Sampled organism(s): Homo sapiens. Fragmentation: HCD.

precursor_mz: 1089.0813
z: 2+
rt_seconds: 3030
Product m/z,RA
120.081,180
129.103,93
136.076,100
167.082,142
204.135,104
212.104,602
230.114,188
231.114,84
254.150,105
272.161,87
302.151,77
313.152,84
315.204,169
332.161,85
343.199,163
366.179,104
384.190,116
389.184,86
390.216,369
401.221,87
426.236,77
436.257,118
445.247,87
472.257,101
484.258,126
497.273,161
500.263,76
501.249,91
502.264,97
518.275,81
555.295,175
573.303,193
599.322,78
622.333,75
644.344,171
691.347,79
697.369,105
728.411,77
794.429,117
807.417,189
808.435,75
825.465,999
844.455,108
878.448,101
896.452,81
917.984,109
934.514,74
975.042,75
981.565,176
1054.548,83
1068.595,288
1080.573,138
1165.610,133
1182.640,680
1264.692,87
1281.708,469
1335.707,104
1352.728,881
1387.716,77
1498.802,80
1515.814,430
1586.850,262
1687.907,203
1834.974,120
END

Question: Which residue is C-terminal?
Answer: K = lysine.

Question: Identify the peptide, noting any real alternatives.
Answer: ASALFTAYAVNSRPPLQWGK - secure

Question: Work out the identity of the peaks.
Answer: 204.135 y2 | 390.216 y3 | 518.275 y4 | 728.411 y6 | 825.465 y7 | 981.565 y8 | 1068.595 y9 | 1182.640 y10 | 1281.708 y11 | 1515.814 y13 | 1586.850 y14 | 1687.907 y15 | 844.455 y15 2+ | 1834.974 y16 | 917.984 y16 2+ | 230.114 b3 | 343.199 b4 | 896.452 b9 | 129.103 y1-H2O | 500.263 y4-H2O | 501.249 y4-NH3 | 808.435 y7-NH3 | 1165.610 y10-NH3 | 1264.692 y11-NH3 | 1335.707 y12-NH3 | 212.104 b3-H2O | 472.257 b5-H2O | 573.303 b6-H2O | 644.344 b7-H2O | 878.448 b9-H2O | 315.204 a4 | 1080.573 precursor-NH3 2+ | 254.150 internal SAL-H2O | 272.161 internal SAL | 436.257 internal PPLQ | 622.333 internal PPLQW | 120.081 immonium F | 136.076 immonium Y

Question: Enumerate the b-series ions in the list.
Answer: b3, b4 and b9.

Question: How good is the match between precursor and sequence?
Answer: theoretical_mz=1089.0787; error=+2.4 ppm.

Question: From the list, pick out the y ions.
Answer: y2, y3, y4, y6, y7, y8, y9, y10, y11, y13, y14, y15 and y16.

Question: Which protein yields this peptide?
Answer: ADP-ribosylhydrolase ARH1 (ADPRH, P54922), residues 174 to 193.